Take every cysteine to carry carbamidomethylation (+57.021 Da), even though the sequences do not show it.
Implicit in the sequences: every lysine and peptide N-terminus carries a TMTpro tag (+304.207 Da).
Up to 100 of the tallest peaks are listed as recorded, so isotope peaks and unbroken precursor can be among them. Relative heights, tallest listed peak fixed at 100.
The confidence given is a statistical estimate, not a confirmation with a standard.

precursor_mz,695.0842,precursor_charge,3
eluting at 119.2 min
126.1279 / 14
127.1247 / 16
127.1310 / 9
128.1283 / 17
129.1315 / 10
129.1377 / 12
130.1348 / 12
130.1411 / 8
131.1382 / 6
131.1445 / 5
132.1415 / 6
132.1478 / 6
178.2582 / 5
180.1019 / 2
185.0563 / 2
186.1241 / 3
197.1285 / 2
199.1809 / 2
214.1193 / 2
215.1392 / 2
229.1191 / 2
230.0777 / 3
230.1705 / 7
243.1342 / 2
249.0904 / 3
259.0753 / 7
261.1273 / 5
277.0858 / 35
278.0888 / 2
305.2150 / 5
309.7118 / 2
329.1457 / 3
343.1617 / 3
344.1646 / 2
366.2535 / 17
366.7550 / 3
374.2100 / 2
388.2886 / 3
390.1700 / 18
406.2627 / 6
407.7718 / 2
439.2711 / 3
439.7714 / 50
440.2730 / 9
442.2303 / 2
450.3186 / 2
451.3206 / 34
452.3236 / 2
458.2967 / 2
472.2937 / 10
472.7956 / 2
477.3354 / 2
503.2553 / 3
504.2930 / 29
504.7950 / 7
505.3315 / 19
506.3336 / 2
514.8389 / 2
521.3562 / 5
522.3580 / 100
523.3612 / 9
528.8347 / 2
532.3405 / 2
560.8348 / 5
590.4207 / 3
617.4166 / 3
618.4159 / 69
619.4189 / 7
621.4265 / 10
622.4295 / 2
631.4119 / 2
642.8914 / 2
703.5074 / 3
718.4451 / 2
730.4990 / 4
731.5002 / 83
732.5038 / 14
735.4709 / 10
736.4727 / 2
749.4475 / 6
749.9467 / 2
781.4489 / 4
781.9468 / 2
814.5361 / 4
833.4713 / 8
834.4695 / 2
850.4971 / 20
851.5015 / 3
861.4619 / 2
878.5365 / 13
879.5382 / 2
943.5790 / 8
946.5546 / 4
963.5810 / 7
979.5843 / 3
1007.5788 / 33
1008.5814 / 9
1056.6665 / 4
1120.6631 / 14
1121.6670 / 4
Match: TVLIM[Oxidation]ELIN[Deamidated]NVAK (very high)
Calculated monoisotopic mass: 2082.2256 Da | Error: +2.5 ppm | Bonds covered: 12 of 12 | Organism: Mus musculus | Precursor neutral mass: 2082.231 Da | Order taken from the database: none
Fragment matches:
- y2, 522.3580
- b4, 731.5002
- b3, 618.4159
- int M[Oxidation]E, 277.0858
- y1, 451.3206
- b6, 1007.5788
- y5, 850.4971
- b2, 505.3315
- int IM[Oxidation]E, 390.1700
- tag reporter, 128.1283
- tag reporter, 127.1247
- tag reporter, 126.1279
- b7, 1120.6631
- b4 isotope, 732.5038
- b5, 878.5365
- tag reporter, 129.1377
- tag reporter, 130.1348
- y3, 621.4265
- y4, 735.4709
- tag reporter, 129.1315
- tag reporter, 127.1310
- y2 isotope, 523.3612
- b6 isotope, 1008.5814
- y5-NH3, 833.4713
- b6-CH4SO, 943.5790
- tag reporter, 130.1411
- b3 isotope, 619.4189
- y6, 963.5810
- int M[Oxidation]E-H2O, 259.0753
- tag reporter, 131.1382
- tag reporter, 132.1478
- b1, 406.2627
- tag reporter, 132.1415
- tag reporter, 131.1445
- int IM[Oxidation], 261.1273
- tag ion, 305.2150
- b5-CH4SO, 814.5361
- b7 isotope, 1121.6670
- b7-CH4SO, 1056.6665
- y6-NH3, 946.5546
- y11-NH3^2+, 781.4489
- y5 isotope, 851.5015
- a4, 703.5074
- int N[Deamidated]N, 230.0777
- int IN[Deamidated]N, 343.1617
- int N[Deamidated]NV, 329.1457
- int M[Oxidation]E-CO, 249.0904
- int NV-CO, 186.1241
- a3, 590.4207
- int LIM[Oxidation]E, 503.2553
- a6, 979.5843
- b5 isotope, 879.5382
- int IN[Deamidated], 229.1191
- int IN[Deamidated]NV, 442.2303
- int EL, 243.1342
- int EL-CO, 215.1392
- y1 isotope, 452.3236
- y4 isotope, 736.4727
- b2 isotope, 506.3336
- y4-NH3, 718.4451
- a2, 477.3354
- y11-NH3^2+ isotope, 781.9468
- int LIM[Oxidation], 374.2100
- int NV, 214.1193
- int M[Oxidation]E isotope, 278.0888
- y3 isotope, 622.4295
- y5-NH3 isotope, 834.4695
- int IN[Deamidated]N isotope, 344.1646

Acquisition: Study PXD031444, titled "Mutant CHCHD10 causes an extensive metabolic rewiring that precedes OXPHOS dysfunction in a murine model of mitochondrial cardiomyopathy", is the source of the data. Taxon: Mus musculus. Recorded for this sample: material: heart. Cleaved with trypsin. Instrument: Orbitrap Fusion Lumos, HCD.